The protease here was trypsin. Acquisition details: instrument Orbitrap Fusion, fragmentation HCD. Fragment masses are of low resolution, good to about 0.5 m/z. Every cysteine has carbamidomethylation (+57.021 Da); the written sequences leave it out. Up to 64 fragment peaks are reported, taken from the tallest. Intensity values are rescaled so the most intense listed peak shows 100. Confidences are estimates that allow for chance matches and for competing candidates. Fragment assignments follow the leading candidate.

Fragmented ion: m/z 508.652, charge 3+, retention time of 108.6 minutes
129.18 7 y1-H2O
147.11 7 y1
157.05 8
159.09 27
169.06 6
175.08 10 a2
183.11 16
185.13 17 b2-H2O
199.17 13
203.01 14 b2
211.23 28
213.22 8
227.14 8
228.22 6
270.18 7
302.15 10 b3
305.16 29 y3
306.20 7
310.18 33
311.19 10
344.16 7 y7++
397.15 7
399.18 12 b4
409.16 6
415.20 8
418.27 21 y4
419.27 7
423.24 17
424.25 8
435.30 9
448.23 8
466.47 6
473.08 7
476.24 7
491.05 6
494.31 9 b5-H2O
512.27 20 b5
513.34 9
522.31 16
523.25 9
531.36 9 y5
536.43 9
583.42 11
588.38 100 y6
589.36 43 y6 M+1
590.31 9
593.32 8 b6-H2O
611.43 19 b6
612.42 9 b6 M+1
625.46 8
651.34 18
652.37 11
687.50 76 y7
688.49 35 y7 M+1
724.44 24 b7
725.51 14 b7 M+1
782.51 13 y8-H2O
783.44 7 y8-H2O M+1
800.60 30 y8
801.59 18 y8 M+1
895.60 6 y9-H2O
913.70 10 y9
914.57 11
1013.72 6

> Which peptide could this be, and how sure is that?
SDVPLVLIVGLLGTK
Assignment confidence: 99%

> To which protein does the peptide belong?
tetrahydrofolate synthase (BK022_18030, A0A1S1P3F1), residues 338 to 352 (not unique: other genes encoding it, 1).

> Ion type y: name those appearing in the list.
y1, y3, y4, y5, y6, y7, y8 and y9.

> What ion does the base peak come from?
Ion: y6. m/z: 588.38. Corresponds to the last 6 residues (GLLGTK), charge 1+.

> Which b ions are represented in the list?
b2, b3, b4, b5, b6 and b7.